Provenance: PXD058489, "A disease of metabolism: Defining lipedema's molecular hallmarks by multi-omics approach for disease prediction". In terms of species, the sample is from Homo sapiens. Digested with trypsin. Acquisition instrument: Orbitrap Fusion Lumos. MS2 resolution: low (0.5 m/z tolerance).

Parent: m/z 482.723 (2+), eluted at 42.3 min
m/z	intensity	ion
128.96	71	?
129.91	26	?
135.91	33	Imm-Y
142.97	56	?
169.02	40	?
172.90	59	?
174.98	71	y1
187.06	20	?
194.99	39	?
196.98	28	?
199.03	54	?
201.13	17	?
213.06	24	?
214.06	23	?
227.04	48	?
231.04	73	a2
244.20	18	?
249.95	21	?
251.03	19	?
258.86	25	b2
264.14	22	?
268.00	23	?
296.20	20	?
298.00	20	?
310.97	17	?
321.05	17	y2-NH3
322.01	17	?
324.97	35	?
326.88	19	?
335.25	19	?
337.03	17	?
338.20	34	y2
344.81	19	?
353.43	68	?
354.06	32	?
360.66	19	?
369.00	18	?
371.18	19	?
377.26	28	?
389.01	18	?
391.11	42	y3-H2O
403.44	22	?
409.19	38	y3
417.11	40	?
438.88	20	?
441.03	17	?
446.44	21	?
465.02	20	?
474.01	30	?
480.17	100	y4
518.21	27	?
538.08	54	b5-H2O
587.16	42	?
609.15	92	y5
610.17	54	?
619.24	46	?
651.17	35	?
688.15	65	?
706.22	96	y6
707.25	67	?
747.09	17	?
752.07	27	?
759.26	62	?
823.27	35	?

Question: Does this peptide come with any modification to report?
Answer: Nope.

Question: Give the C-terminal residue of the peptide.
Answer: R, that is, arginine.

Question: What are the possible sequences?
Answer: EEPEAAYR
P(correct): 0.99